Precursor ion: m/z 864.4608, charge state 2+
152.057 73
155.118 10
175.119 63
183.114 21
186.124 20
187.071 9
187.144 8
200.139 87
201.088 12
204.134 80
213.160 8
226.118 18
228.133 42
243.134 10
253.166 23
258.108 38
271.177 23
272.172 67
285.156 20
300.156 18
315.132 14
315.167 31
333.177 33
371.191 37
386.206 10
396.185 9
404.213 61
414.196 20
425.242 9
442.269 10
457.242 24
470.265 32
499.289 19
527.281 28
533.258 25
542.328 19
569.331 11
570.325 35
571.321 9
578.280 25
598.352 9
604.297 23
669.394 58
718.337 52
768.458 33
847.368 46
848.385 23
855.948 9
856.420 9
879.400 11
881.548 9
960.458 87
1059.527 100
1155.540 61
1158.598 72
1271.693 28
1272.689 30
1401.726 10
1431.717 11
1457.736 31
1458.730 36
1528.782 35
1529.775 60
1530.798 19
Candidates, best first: {"AKAGELVVIENAEAEGK": "99%"}
Mods: none | Chemical formula: C74H126N20O27 | Monoisotopic mass: 1726.9101 Da | Precursor mass error: -1.8 ppm | Intensity explained: 68% | Protein: Large ribosomal subunit protein uL4 (rplD, Q5LLU7) | Species: Ruegeria pomeroyi | Order not fixed by the main ion series: A1-K2, G4-E5, G16-K17
Assignments: 183.114: b2-NH3, 186.124: y2-H2O, 187.071: internal GE, 200.139: b2, 201.088: internal AE, 204.134: y2, 213.160: internal LV, 243.134: internal EL, 253.166: b3-H2O, 258.108: internal AGE, 271.177: b3, 300.156: internal GEL, 315.132: internal ENA, 315.167: y3-H2O, 333.177: y3, 371.191: internal AGEL, 386.206: y4-H2O, 404.213: y4, 457.242: b5, 533.258: y5, 542.328: a6, 570.325: b6, 604.297: y6, 669.394: b7, 718.337: y7, 768.458: b8, 847.368: y8, 855.948: precursor-NH3²⁺, 881.548: b9, 960.458: y9, 1059.527: y10, 1158.598: y11, 1271.693: y12, 1272.689: y12+i, 1457.736: y14, 1458.730: y14+i, 1528.782: y15, 1529.775: y15+i

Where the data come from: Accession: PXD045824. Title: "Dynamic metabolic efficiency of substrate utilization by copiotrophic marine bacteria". The study covers Alteromonas macleodii and Ruegeria pomeroyi DSS-3. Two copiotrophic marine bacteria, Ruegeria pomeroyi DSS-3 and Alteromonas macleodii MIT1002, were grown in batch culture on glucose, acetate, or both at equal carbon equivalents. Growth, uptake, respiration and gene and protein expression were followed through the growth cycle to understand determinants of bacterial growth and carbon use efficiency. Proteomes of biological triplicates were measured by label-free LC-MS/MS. Recorded for this sample: strain: DSS-3; material: cells; medium: glucose + acetate. Proteins were digested with trypsin. These spectra were measured on Orbitrap Fusion.